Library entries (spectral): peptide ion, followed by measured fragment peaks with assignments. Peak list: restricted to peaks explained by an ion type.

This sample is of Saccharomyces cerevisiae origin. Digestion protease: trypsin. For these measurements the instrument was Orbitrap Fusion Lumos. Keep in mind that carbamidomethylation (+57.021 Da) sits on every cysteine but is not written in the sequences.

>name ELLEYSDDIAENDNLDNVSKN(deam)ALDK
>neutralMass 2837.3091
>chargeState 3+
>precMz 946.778
# 质荷比 | 相对强度 | 归属
129.102 | 10 | y1-18
136.076 | 12 | imm Y
147.113 | 12 | y1
185.129 | 8 | internal-IA
201.123 | 9 | internal-DI-28
215.139 | 95 | a2
225.123 | 14 | b2-18
229.118 | 6 | internal-DI
243.134 | 100 | b2
251.102 | 7 | internal-YS
262.139 | 20 | y2
265.118 | 7 | internal-EY-28
293.113 | 7 | internal-EY
318.093 | 23 | internal-SDD
338.207 | 23 | b3-18
356.218 | 19 | b3
375.224 | 16 | y3
406.196 | 10 | internal-LEY
431.179 | 8 | internal-SDDI
446.261 | 45 | y4
467.249 | 11 | b4-18
481.157 | 17 | internal-YSDD
485.261 | 10 | b4
561.287 | 60 | y5
630.311 | 7 | b5-18
648.326 | 6 | b5
689.382 | 14 | y6
776.415 | 43 | y7
780.880 | 11 | y14(2+)
845.402 | 9 | y15(2+)
872.405 | 6 | y16-17(2+)
875.484 | 8 | y8
880.921 | 20 | y16(2+)
937.465 | 12 | y17(2+)
989.529 | 26 | y9
994.973 | 11 | y18(2+)
1052.489 | 11 | y19(2+)
1096.002 | 30 | y20(2+)
1104.555 | 27 | y10
1168.532 | 6 | y21-18(2+)
1177.532 | 22 | y21(2+)
1217.642 | 12 | y11
1233.054 | 7 | y22-18(2+)
1242.056 | 14 | y22(2+)
1331.683 | 14 | y12
1429.683 | 6 | y13-17
1446.707 | 9 | y13
1543.714 | 7 | y14-17
1560.745 | 18 | y14
1689.802 | 10 | y15
1760.833 | 15 | y16
ID confidence: 0.99

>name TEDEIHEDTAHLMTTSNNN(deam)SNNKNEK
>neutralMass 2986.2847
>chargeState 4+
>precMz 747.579
# 质荷比 | 相对强度 | 归属
110.071 | 84 | imm H
129.102 | 29 | y1-18
130.086 | 19 | y1-17
147.113 | 24 | y1
203.103 | 100 | a2
231.098 | 65 | b2
245.076 | 37 | internal-ED
258.145 | 21 | y2-18
276.155 | 30 | y2
346.124 | 45 | b3
390.198 | 47 | y3
417.209 | 50 | y7(2+)
474.722 | 27 | y8(2+)
475.167 | 63 | b4
518.292 | 24 | y4
531.747 | 24 | y9(2+)
616.283 | 19 | y16(3+)
630.758 | 18 | b11-18(2+)
632.282 | 23 | y11(2+)
632.338 | 18 | y5
639.765 | 99 | b11(2+)
682.807 | 23 | y12(2+)
696.307 | 60 | b12(2+)
725.313 | 38 | b6
733.329 | 23 | y13(2+)
733.831 | 24 | y13(2+) M+1
743.325 | 33 | precursor-17(4+)
743.575 | 27 | precursor-17(4+) M+1
761.828 | 35 | b13(2+)
790.338 | 39 | y14-17(2+)
798.852 | 44 | y14(2+)
800.687 | 47 | y21(3+)
812.352 | 27 | b14(2+)
833.414 | 76 | y7
855.392 | 34 | y15(2+)
897.386 | 21 | b16-18(2+)
919.740 | 35 | y24(3+)
920.074 | 65 | y24(3+) M+1
931.418 | 21 | y8-17
948.440 | 81 | y8
954.406 | 25 | b17-18(2+)
963.413 | 38 | b17(2+)
969.382 | 36 | b8
1062.484 | 32 | y9
1070.427 | 27 | b9
1077.948 | 19 | b19(2+)
1123.456 | 55 | b10-18
1141.465 | 92 | b10
1176.527 | 24 | y10
1263.555 | 25 | y11
1278.524 | 23 | b11
1364.605 | 20 | y12
ID confidence: 0.95

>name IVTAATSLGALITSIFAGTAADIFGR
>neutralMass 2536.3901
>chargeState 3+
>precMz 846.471
# 质荷比 | 相对强度 | 归属
120.081 | 18 | imm F
173.128 | 6 | internal-VT-28
175.119 | 7 | y1
185.165 | 19 | a2
201.123 | 9 | internal-VT
213.160 | 16 | b2
232.140 | 7 | y2
296.197 | 6 | b3-18
314.207 | 9 | b3
367.234 | 10 | b4-18
379.208 | 11 | y3
385.244 | 9 | b4
456.282 | 9 | b5
492.292 | 20 | y4
607.319 | 16 | y5
626.350 | 7 | b7-18
678.357 | 33 | y6
739.437 | 9 | b8-18
749.394 | 26 | y7
757.448 | 6 | b8
814.464 | 5 | b9
850.441 | 24 | y8
867.497 | 7 | b10-18
885.505 | 17 | b10
889.449 | 10 | y9-18
907.463 | 100 | y9
960.491 | 9 | y10-18
978.500 | 54 | y10
998.589 | 19 | b11
1107.554 | 13 | y11-18
1111.672 | 6 | b12
1125.568 | 84 | y11
1238.656 | 10 | y12
1325.681 | 10 | y13
1426.733 | 10 | y14
ID confidence: 0.99

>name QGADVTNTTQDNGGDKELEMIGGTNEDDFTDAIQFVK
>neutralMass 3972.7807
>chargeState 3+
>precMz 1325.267
# 质荷比 | 相对强度 | 归属
120.081 | 19 | imm F
129.102 | 18 | y1-18
147.112 | 16 | y1
216.097 | 25 | internal-TN
240.098 | 18 | b3-17
244.093 | 23 | internal-QD
246.181 | 23 | y2
257.123 | 23 | b3
276.134 | 23 | internal-QF
343.162 | 18 | internal-GADV
354.140 | 46 | b4-18
355.124 | 80 | b4-17
372.150 | 42 | b4
393.248 | 50 | y3
443.224 | 23 | a5
453.209 | 18 | b5-18
454.193 | 48 | b5-17
471.221 | 20 | b5
504.282 | 29 | y4-17
521.307 | 67 | y4
555.240 | 45 | b6-17
634.394 | 32 | y5
705.430 | 73 | y6
769.341 | 17 | b8-18
770.332 | 39 | b8-17
820.456 | 36 | y7
870.397 | 22 | b9-18
921.502 | 40 | y8
1068.571 | 55 | y9
1183.603 | 51 | y10
1298.629 | 39 | y11
1319.591 | 29 | precursor-17(3+)
1427.664 | 26 | y12
1541.708 | 33 | y13
1642.759 | 22 | y14
1644.761 | 16 | y30(2+)
1699.775 | 34 | y15
1756.799 | 100 | y16
1869.879 | 15 | y17
1870.898 | 25 | y17 M+1
ID confidence: 0.99